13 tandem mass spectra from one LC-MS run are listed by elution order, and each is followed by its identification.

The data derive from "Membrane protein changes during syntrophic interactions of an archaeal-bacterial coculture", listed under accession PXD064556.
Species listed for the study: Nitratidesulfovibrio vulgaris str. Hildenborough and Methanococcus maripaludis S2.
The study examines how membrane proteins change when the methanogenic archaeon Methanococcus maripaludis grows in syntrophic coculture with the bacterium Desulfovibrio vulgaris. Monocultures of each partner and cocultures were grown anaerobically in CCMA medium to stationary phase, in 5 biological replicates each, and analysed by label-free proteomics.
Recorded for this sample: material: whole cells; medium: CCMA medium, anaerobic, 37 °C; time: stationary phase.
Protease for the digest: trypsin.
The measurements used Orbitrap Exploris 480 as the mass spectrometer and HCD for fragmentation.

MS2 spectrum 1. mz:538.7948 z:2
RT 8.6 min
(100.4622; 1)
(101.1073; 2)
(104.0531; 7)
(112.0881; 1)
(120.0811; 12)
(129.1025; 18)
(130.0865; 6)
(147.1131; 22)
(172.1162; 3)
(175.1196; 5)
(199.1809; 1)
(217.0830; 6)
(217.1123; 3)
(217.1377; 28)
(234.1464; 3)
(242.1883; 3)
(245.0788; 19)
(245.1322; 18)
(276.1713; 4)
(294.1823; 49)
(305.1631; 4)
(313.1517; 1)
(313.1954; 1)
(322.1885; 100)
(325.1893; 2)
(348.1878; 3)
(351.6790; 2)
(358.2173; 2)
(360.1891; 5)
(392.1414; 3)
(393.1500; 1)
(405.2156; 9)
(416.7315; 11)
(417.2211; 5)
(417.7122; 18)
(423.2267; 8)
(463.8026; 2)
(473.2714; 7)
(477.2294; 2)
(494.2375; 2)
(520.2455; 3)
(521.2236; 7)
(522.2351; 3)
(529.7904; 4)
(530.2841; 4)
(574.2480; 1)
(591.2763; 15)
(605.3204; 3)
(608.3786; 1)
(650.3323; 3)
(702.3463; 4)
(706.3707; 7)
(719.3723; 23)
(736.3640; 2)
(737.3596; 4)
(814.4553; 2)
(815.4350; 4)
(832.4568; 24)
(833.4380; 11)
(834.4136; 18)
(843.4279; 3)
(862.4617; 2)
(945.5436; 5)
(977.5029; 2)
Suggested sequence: MLIKNENSK, probability 99%
Mods: none | Backbone bonds with an ion: 8 of 8 | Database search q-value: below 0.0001
Labelled peaks:
147.11  y(1)
234.15  y(2)
348.19  y(3)
477.23  y(4)
591.28  y(5)
719.37  y(6)
360.19  y(6)^2
832.46  y(7)
416.73  y(7)^2
945.54  y(8)
473.27  y(8)^2
245.13  b(2)
358.22  b(3)
129.10  y(1)-H2O
130.09  y(1)-NH3
574.25  y(5)-NH3
702.35  y(6)-NH3
351.68  y(6)-NH3^2
814.46  y(7)-H2O
815.44  y(7)-NH3
217.14  a(2)
529.79  parent-H2O^2
530.28  parent-NH3^2
101.11  immonium K
104.05  immonium M

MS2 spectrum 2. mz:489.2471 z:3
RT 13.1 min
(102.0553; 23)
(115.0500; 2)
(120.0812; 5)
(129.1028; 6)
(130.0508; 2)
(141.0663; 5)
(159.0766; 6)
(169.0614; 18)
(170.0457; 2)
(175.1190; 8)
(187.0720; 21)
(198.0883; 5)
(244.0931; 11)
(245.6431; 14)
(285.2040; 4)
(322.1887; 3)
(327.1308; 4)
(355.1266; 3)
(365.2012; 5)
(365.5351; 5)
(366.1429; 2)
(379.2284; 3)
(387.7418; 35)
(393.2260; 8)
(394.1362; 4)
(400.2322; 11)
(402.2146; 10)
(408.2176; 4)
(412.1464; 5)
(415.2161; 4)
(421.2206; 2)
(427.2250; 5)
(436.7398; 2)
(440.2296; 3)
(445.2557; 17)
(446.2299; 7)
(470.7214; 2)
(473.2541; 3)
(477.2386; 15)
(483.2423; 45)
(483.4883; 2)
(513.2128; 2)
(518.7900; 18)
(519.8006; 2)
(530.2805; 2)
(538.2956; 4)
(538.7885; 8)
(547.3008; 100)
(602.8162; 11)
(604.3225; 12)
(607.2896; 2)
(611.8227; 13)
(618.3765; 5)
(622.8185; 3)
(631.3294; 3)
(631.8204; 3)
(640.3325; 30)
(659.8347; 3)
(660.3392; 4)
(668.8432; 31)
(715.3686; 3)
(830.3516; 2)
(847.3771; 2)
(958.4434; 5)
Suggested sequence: EGGEGFDRKPAFR, probability 99%
Mods: none | Backbone bonds with an ion: 12 of 12 | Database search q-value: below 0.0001
Labelled peaks:
175.12  y(1)
322.19  y(2)
393.23  y(3)
245.64  y(4)^2
618.38  y(5)
387.74  y(6)^2
445.26  y(7)^2
518.79  y(8)^2
547.30  y(9)^2
611.82  y(10)^2
408.22  y(10)^3
640.33  y(11)^2
427.23  y(11)^3
668.84  y(12)^2
446.23  y(12)^3
187.07  b(2)
244.09  b(3)
473.25  y(4)-NH3
379.23  y(6)-NH3^2
436.74  y(7)-NH3^2
538.30  y(9)-H2O^2
538.79  y(9)-NH3^2
602.82  y(10)-H2O^2
631.33  y(11)-H2O^2
631.82  y(11)-NH3^2
659.83  y(12)-H2O^2
169.06  b(2)-H2O
355.13  b(4)-H2O
412.15  b(5)-H2O
830.35  b(8)-H2O
958.44  b(9)-H2O
102.06  a(1)
159.08  a(2)
483.24  parent-H2O^3
115.05  GG internal
285.20  RK internal
400.23  DRK internal
120.08  immonium F
660.34  y(12)-H2O^2 iso1

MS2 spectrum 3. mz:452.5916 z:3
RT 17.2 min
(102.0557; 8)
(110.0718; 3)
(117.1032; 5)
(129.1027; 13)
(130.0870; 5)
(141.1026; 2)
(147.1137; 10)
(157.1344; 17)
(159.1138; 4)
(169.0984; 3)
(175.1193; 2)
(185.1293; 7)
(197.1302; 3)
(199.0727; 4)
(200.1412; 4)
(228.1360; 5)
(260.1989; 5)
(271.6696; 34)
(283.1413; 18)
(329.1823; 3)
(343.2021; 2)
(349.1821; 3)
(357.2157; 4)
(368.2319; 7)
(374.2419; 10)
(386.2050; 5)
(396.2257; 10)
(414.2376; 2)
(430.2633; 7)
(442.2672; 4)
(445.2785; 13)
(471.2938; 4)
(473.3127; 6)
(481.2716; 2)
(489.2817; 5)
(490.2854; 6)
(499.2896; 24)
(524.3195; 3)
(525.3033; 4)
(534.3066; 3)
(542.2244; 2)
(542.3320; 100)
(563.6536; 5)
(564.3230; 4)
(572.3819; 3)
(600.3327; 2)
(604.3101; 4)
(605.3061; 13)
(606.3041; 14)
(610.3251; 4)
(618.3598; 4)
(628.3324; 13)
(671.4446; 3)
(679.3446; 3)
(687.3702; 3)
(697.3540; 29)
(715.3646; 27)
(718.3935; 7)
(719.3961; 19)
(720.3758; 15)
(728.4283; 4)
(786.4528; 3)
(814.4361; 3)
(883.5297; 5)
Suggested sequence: KAEGIESVPANLK, probability 99%
Mods: none | Backbone bonds with an ion: 11 of 12 | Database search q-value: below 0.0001
Labelled peaks:
147.11  y(1)
260.20  y(2)
374.24  y(3)
445.28  y(4)
542.33  y(5)
271.67  y(5)^2
728.43  y(7)
343.20  y(10)^3
200.14  b(2)
329.18  b(3)
386.21  b(4)
499.29  b(5)
628.33  b(6)
715.36  b(7)
814.44  b(8)
129.10  y(1)-H2O
130.09  y(1)-NH3
357.22  y(3)-NH3
525.30  y(5)-NH3
610.33  b(6)-H2O
697.35  b(7)-H2O
349.18  b(7)-H2O^2
471.29  a(5)
687.37  a(7)
141.10  PA-CO internal
169.10  PA internal
197.13  VP internal
283.14  PAN internal
396.23  PANL internal
102.06  immonium E
Looks chimeric with: VQLTQHSKPDVVVNIK (4+, m/z 452.01): b(2) 228.14, b(4) 442.27, y(4) 473.31, y(5) 572.38, y(6) 671.44, y(8) 883.53

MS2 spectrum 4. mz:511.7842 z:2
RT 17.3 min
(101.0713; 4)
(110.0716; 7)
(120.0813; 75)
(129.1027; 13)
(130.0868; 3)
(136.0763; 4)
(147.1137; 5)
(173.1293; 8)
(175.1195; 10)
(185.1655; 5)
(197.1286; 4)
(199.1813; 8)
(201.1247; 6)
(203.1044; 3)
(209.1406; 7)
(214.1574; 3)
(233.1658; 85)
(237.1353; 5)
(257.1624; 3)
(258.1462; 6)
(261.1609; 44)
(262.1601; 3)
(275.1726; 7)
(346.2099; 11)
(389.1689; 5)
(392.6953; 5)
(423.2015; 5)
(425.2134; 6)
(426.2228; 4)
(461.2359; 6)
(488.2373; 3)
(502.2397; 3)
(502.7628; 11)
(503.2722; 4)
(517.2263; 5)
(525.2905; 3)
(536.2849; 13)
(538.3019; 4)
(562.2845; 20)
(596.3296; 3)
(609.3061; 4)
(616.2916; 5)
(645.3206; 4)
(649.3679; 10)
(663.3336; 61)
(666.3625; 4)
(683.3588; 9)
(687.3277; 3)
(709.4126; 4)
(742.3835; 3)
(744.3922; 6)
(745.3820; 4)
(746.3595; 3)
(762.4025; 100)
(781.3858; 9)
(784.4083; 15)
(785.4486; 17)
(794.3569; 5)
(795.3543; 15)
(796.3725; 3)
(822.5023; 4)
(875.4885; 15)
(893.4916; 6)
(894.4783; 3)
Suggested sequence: FLVTTDAQK, probability 99%
Mods: none | Backbone bonds with an ion: 8 of 8 | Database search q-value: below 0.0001
Labelled peaks:
147.11  y(1)
275.17  y(2)
346.21  y(3)
461.24  y(4)
562.28  y(5)
663.33  y(6)
762.40  y(7)
875.49  y(8)
261.16  b(2)
129.10  y(1)-H2O
130.09  y(1)-NH3
257.16  y(2)-H2O
258.15  y(2)-NH3
645.32  y(6)-H2O
744.39  y(7)-H2O
745.38  y(7)-NH3
233.17  a(2)
503.27  parent-NH3^2
173.13  VT-CO internal
201.12  VT internal
203.10  TT internal
389.17  TTDA internal
101.07  immonium Q
120.08  immonium F
Looks chimeric with: HADVLLVTGTVNHR (3+, m/z 511.29): y(1) 175.12, b(4) 423.20, y(3) 426.22, y(4) 525.29, b(5) 536.28, b(6) 649.37, y(6) 683.36, y(7) 784.41

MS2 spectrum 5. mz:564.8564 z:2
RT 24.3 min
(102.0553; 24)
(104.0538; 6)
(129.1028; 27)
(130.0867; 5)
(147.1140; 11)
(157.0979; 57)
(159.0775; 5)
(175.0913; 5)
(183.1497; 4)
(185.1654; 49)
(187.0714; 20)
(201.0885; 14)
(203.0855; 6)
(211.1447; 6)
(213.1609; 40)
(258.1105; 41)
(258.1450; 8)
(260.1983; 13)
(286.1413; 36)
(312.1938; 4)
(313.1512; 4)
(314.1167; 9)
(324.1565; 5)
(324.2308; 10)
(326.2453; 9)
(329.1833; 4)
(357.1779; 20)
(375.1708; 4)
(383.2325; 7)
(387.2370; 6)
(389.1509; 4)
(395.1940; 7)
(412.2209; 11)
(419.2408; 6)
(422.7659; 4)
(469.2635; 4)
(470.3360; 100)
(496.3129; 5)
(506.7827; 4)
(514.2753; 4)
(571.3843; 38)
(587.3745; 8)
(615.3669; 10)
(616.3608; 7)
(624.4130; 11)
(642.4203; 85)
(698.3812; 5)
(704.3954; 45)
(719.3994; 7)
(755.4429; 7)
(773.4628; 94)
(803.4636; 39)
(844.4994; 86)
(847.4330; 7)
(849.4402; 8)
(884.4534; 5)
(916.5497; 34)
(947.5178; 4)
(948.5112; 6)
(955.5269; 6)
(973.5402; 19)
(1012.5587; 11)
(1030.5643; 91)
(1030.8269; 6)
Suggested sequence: VIIVGSSLAAAK, probability 90%
Mods: none | Backbone bonds with an ion: 4 of 11 | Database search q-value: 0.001
Labelled peaks:
147.11  y(1)
704.40  y(8)
803.46  y(9)
916.55  y(10)
213.16  b(2)
326.25  b(3)
129.10  y(1)-H2O
130.09  y(1)-NH3
185.17  a(2)
Looks chimeric with: VGEAMATPLIK (2+, m/z 565.32): b(2) 157.10, y(2) 260.20, b(3) 286.14, b(4) 357.18, y(4) 470.34, y(5) 571.38, y(6) 642.42, y(7) 773.46, y(8) 844.50, y(9) 973.54, y(10) 1030.56

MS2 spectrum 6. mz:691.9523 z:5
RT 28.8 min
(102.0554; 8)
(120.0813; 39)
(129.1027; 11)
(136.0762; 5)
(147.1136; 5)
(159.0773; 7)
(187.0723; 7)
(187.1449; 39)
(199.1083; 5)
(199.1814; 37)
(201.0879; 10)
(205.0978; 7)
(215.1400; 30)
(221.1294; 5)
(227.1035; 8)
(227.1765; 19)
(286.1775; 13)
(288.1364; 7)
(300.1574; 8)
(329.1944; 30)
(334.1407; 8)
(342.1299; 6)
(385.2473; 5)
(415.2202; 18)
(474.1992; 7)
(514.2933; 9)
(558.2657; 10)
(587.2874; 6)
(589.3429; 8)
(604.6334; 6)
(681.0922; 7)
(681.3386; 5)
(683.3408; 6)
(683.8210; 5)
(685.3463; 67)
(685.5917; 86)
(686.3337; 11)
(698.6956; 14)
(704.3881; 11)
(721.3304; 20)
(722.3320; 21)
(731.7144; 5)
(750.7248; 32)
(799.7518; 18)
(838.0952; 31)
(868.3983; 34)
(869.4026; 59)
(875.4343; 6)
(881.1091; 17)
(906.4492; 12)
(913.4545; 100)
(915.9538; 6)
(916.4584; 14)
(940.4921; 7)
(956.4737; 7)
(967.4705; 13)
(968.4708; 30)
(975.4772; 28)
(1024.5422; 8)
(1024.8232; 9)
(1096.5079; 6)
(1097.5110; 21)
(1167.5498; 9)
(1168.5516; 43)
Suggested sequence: ILGTFGEPEDFGVATRNEDTELRGKINEGYK, probability 90%
Mods: none | Backbone bonds with an ion: 14 of 30 | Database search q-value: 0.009
Labelled peaks:
147.11  y(1)
704.39  y(12)^2
698.70  y(18)^3
731.71  y(19)^3
750.72  y(20)^3
799.75  y(21)^3
838.10  y(22)^3
881.11  y(23)^3
913.45  y(24)^3
956.47  y(25)^3
975.48  y(26)^3
227.18  b(2)
385.25  b(4)
589.34  b(6)
967.47  b(18)^2
129.10  y(1)-H2O
199.18  a(2)
334.14  FGE internal
342.13  PED internal
102.06  immonium E
120.08  immonium F
136.08  immonium Y
Looks chimeric with: TLAEVFYNDPGR (2+, m/z 691.34): b(2) 215.14, b(3) 286.18, y(3) 329.19, b(4) 415.22, b(5) 514.29, y(5) 558.27, y(6) 721.33, y(7) 868.40, y(9) 1096.51, y(10) 1167.55

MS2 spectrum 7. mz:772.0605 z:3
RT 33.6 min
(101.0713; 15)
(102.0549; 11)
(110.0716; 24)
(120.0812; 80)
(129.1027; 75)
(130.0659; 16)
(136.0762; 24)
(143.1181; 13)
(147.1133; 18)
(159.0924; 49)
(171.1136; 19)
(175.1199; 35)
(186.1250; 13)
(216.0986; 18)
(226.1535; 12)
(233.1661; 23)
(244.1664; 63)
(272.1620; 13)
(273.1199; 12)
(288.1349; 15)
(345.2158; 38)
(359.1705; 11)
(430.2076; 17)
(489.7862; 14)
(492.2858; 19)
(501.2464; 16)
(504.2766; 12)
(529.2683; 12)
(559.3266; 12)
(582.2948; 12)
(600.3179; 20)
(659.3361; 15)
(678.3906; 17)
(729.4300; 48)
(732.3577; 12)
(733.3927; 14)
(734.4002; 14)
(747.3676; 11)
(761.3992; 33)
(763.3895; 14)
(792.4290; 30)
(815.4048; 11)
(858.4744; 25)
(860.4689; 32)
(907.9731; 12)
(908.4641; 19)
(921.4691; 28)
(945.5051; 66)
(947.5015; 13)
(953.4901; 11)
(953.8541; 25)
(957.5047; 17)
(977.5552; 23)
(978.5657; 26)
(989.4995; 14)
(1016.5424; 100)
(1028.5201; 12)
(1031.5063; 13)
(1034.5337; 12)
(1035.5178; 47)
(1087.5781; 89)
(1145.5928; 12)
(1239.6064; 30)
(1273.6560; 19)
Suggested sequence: IFKDWAVSQGFNENSVFTPK, probability 99%
Mods: none | Backbone bonds with an ion: 13 of 19 | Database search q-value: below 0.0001
Labelled peaks:
147.11  y(1)
244.17  y(2)
345.22  y(3)
492.29  y(4)
678.39  y(6)
792.43  y(7)
921.47  y(8)
1035.52  y(9)
1239.61  y(11)
504.28  b(4)
761.40  b(6)
860.47  b(7)
947.50  b(8)
129.10  y(1)-H2O
226.15  y(2)-H2O
186.13  b(3)-H2O^2
233.17  a(2)
273.12  SQG internal
430.21  KDW internal
501.25  KDWA internal
101.07  immonium Q
102.05  immonium E
120.08  immonium F
159.09  immonium W
Looks chimeric with: VATWAASEGIDVLGR (2+, m/z 772.91): b(2) 171.11, y(1) 175.12, b(3) 272.16, b(6) 600.32, y(7) 729.43, y(8) 858.47, y(9) 945.51, y(10) 1016.54, y(11) 1087.58, y(12) 1273.66

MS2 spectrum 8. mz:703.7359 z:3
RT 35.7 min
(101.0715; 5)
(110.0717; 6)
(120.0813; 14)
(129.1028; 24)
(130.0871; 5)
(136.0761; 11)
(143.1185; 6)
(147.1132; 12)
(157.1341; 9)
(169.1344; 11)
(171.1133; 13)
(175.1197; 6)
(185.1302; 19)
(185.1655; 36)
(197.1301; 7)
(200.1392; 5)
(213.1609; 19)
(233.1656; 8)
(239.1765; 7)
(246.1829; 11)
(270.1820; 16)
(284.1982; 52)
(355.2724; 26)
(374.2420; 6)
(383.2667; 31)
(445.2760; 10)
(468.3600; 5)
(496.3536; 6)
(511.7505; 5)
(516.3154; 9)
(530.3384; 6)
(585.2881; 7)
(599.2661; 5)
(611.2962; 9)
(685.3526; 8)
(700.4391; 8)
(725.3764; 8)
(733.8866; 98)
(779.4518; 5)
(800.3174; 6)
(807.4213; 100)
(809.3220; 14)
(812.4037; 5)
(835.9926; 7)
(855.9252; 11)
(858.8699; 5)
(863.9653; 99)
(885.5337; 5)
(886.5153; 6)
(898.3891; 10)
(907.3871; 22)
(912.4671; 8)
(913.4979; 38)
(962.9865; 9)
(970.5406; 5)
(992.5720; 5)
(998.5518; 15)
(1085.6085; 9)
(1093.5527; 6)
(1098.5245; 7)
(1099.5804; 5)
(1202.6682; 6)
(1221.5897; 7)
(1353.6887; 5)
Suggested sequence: LGLVIFPPRDDADALAAQVK, probability 99%
Mods: none | Backbone bonds with an ion: 13 of 19 | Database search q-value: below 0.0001
Labelled peaks:
147.11  y(1)
246.18  y(2)
374.24  y(3)
445.28  y(4)
516.32  y(5)
700.44  y(7)
685.35  y(13)^2
733.89  y(14)^2
807.42  y(15)^2
863.97  y(16)^2
913.50  y(17)^2
998.55  y(19)^2
171.11  b(2)
284.20  b(3)
383.27  b(4)
496.35  b(5)
129.10  y(1)-H2O
130.09  y(1)-NH3
725.38  y(14)-NH3^2
143.12  a(2)
355.27  a(4)
468.36  a(5)
157.13  AL-CO internal
185.13  AL internal
185.17  LV-CO internal
213.16  LV internal
270.18  GLV internal
101.07  immonium Q
120.08  immonium F

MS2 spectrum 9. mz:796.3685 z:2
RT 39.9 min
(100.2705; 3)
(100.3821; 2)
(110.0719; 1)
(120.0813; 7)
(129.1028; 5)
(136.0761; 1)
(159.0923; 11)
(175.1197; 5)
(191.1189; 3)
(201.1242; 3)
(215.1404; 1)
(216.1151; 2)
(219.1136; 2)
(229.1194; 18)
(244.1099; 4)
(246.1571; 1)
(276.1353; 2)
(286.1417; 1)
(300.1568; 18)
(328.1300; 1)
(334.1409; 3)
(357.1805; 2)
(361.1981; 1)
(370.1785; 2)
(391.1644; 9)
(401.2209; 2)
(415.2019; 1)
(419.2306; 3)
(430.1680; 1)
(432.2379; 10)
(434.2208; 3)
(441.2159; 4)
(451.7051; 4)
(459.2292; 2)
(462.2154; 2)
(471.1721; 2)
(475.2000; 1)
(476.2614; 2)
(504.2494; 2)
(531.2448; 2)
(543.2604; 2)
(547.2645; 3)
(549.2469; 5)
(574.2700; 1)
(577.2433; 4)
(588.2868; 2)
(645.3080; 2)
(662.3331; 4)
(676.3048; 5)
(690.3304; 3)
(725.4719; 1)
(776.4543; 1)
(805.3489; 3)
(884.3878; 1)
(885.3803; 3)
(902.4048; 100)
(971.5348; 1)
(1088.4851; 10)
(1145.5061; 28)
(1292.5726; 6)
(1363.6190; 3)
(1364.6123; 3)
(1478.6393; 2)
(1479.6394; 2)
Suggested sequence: IDAFGWPEEDWAR, probability 99%
Mods: none | Backbone bonds with an ion: 12 of 12 | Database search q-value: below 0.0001
Labelled peaks:
175.12  y(1)
246.16  y(2)
432.24  y(3)
547.26  y(4)
676.30  y(5)
805.35  y(6)
902.40  y(7)
451.71  y(7)^2
1088.49  y(8)
1145.51  y(9)
1292.57  y(10)
1363.62  y(11)
1478.64  y(12)
229.12  b(2)
300.16  b(3)
504.25  b(5)
690.33  b(6)
884.39  y(7)-H2O
885.38  y(7)-NH3
201.12  a(2)
662.33  a(6)
191.12  AF-CO internal
216.12  GW-CO internal
219.11  AF internal
244.11  GW internal
276.14  AFG internal
334.14  DAF internal
391.16  DAFG internal
462.22  AFGW internal
471.17  PEED internal
120.08  immonium F
159.09  immonium W
1364.61  y(11) iso1
1479.64  y(12) iso1

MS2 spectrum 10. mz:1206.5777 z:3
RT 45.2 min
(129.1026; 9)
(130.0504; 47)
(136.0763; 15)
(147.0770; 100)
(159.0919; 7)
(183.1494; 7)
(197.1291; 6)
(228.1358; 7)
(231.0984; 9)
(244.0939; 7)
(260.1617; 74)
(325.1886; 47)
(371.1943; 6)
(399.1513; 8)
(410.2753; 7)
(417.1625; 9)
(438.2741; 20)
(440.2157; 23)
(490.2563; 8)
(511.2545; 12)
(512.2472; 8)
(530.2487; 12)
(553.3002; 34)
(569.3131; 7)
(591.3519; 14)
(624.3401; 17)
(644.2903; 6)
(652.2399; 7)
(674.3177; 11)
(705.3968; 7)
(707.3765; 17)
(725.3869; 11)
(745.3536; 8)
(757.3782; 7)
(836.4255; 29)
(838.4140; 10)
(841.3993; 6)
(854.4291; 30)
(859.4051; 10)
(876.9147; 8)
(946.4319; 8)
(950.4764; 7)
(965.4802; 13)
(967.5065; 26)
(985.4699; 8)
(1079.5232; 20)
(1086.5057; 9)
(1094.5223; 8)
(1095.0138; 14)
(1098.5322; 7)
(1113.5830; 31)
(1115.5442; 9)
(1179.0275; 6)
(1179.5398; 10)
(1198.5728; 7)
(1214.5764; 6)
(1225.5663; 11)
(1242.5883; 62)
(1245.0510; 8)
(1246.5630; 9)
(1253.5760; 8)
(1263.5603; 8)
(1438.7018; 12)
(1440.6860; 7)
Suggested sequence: KLYSVNMENYPVQDAYANSWMPINIDATEIQ, probability 90%
Mods: none | Backbone bonds with an ion: 12 of 30 | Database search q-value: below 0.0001
Labelled peaks:
147.08  y(1)
260.16  y(2)
490.26  y(4)
1113.58  y(10)
591.35  b(5)
705.40  b(6)
965.48  b(8)
1079.52  b(9)
1242.59  b(10)
1438.70  b(12)
841.40  b(14)^2
876.91  b(15)^2
130.05  y(1)-NH3
371.19  y(3)-H2O
1225.57  b(10)-NH3
1179.03  b(20)-NH3^2
197.13  PV internal
228.14  VQ internal
231.10  TE internal
244.09  EN internal
325.19  PVQ internal
417.16  DATE internal
438.27  PINI internal
440.22  PVQD internal
511.25  PVQDA internal
553.30  PINID internal
624.34  PINIDA internal
674.32  PVQDAY internal
136.08  immonium Y
159.09  immonium W

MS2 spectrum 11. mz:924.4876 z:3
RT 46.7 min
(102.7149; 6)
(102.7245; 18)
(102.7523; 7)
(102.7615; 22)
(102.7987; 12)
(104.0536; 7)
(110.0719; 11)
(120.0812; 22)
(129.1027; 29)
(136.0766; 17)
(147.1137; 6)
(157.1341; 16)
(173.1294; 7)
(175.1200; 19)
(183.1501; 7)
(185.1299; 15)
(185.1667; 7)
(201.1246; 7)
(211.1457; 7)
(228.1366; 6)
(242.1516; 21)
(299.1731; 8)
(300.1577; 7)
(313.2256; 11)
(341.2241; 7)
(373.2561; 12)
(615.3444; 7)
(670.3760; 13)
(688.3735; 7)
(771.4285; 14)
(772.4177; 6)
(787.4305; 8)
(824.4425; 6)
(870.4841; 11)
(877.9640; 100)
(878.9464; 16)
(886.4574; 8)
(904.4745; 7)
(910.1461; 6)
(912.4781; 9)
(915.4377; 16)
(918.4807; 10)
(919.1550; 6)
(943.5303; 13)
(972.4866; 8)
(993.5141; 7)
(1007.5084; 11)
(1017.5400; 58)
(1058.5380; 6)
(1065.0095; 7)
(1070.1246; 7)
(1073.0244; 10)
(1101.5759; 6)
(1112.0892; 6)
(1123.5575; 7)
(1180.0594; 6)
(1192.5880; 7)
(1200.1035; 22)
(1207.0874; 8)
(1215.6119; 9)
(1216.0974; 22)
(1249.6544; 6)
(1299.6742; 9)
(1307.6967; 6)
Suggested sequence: ALRDVLYADSRYAFETIGLEDVVR, probability 90%
Mods: none | Backbone bonds with an ion: 7 of 23 | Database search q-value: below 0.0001
Labelled peaks:
175.12  y(1)
373.26  y(3)
787.43  y(7)
877.96  y(15)^2
1216.10  y(21)^2
185.13  b(2)
341.22  b(3)
1017.54  b(9)
1200.10  b(21)^2
1249.65  b(22)^2
300.16  y(5)-H2O^2
1207.09  y(21)-H2O^2
157.13  a(2)
918.48  parent-H2O^3
120.08  immonium F
136.08  immonium Y

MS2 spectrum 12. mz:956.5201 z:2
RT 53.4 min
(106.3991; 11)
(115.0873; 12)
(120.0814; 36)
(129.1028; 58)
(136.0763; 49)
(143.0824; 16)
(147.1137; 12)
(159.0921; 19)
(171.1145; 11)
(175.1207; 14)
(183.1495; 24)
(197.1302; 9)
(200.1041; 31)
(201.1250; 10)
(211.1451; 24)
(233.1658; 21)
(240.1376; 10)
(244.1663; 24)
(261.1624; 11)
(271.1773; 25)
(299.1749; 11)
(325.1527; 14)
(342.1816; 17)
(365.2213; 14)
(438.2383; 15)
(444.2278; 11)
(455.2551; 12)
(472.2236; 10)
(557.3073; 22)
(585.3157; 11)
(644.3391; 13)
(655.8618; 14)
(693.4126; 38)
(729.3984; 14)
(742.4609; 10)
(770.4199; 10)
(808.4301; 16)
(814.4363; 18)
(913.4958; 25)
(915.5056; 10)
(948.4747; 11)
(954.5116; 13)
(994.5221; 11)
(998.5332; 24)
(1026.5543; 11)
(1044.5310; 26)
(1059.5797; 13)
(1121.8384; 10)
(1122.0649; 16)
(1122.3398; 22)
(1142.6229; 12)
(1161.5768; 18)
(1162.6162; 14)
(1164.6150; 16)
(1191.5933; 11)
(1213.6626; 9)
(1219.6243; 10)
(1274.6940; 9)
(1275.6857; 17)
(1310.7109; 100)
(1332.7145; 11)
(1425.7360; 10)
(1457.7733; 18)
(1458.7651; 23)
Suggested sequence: GNGLLFPAGDIDALAAALGR, probability 90%
Mods: none | Backbone bonds with an ion: 8 of 19 | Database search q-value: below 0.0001
Labelled peaks:
175.12  y(1)
742.46  y(8)
1142.62  y(12)
1213.66  y(13)
1310.71  y(14)
655.86  y(14)^2
1457.77  y(15)
729.40  y(15)^2
342.18  b(4)
455.26  b(5)
770.42  b(8)
1425.74  b(15)
325.15  b(4)-NH3
438.24  b(5)-NH3
585.32  b(6)-NH3
120.08  immonium F
1458.77  y(15) iso1

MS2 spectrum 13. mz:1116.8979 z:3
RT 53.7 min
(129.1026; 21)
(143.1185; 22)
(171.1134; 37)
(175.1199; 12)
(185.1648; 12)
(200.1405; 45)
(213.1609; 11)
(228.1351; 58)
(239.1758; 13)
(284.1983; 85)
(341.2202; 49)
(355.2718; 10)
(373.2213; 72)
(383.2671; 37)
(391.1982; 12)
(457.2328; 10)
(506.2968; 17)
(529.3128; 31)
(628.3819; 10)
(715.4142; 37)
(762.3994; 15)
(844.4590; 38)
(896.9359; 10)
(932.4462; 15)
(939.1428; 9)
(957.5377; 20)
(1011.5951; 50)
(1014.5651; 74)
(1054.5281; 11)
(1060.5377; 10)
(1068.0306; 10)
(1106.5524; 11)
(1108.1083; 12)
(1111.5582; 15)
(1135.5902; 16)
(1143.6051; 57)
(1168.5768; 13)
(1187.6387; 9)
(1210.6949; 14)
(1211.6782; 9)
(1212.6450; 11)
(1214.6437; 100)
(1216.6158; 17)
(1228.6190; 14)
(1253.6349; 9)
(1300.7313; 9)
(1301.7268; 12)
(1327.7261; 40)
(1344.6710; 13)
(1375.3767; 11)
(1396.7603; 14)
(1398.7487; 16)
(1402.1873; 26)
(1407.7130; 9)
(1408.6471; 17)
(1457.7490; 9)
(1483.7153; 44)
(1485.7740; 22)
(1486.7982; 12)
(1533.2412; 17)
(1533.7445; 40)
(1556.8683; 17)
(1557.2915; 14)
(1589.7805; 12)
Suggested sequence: AVIVYDTMWHSTEKMASAIAEGLESVGVPTR, probability 99%
Mods: none | Backbone bonds with an ion: 22 of 30 | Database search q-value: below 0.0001
Labelled peaks:
175.12  y(1)
373.22  y(3)
529.31  y(5)
628.38  y(6)
715.41  y(7)
844.46  y(8)
957.54  y(9)
1014.57  y(10)
1143.61  y(11)
1214.64  y(12)
1327.73  y(13)
1398.75  y(14)
1135.59  y(22)^2
1228.62  y(23)^2
1344.67  y(25)^2
1402.19  y(26)^2
1483.72  y(27)^2
1533.24  y(28)^2
1589.78  y(29)^2
171.11  b(2)
284.20  b(3)
383.27  b(4)
762.40  b(7)
896.94  b(15)^2
932.45  b(16)^2
1068.03  b(19)^2
228.14  y(4)-NH3^2
143.12  a(2)
355.27  a(4)
185.16  VI-CO internal
213.16  VI internal
1533.74  y(28)^2 iso1